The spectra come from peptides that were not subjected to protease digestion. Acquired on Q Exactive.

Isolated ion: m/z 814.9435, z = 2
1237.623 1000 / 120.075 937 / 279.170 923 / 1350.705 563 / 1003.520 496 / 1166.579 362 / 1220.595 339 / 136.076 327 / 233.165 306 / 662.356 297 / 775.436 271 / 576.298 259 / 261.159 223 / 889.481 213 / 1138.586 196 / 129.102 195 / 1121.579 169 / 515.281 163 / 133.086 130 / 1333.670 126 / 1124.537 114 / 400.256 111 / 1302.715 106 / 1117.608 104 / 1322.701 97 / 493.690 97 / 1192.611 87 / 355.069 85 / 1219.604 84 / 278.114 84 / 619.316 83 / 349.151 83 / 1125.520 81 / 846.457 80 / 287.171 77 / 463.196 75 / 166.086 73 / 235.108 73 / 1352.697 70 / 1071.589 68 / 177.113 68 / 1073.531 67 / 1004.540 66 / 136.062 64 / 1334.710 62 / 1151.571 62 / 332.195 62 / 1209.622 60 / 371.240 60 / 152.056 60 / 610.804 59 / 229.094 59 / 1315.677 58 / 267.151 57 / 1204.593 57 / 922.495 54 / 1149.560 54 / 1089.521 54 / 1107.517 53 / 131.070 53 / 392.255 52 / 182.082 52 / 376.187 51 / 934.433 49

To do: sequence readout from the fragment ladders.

For the precursor at m/z 814.9435 in charge state 2+, the neutral mass is 1627.872 Da.

The b-ion series, read from the N-terminus, with a start of 1.007 (one proton):
b? 287.171: +286.164 = an unread stretch
b? 400.256: +113.085 = L/I
b? 515.281: +115.025 = D
b? 662.356: +147.075 = F
b? 775.436: +113.080 = L/I
b? 889.481: +114.045 = N
b? 1003.520: +114.039 = N
b? 1166.579: +163.059 = Y
b? 1237.623: +71.044 = A
b? 1350.705: +113.082 = L/I
Interval from the last b ion to the full peptide (MH+ less H2O): 260.16 = maybe F + L/I; order not shown

Putting the steps together: [286.164 Da]LDFLNNYAL[260.16 Da]. This is not a full sequence. L = Leu or Ile.

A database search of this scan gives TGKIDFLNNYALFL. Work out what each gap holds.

Gap 286.164 -> TGK (286.164)
Gap 260.16 -> FL (260.152)
Calculated mass 1627.861 Da; observed 1627.872 Da.

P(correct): 0.99
Fragment assignments: 136.08 -> immonium Y, 229.09 -> int NN, 235.11 -> int YA, 261.16 -> y2-H2O, 278.11 -> int NY, 279.17 -> y2, 287.17 -> b3, 332.20 -> int ALF, 349.15 -> int NYA, 376.19 -> int IDF, 392.26 -> y3, 400.26 -> b4, 463.20 -> int NNYA, 515.28 -> b5, 610.80 -> b11-NH3²⁺, 619.32 -> b11²⁺, 662.36 -> b6, 775.44 -> b7, 889.48 -> b8, 1003.52 -> b9, 1138.59 -> a10, 1149.56 -> b10-NH3, 1166.58 -> b10, 1209.62 -> a11, 1219.60 -> b11-H2O, 1220.60 -> b11-NH3, 1237.62 -> b11, 1333.67 -> b12-NH3, 1350.71 -> b12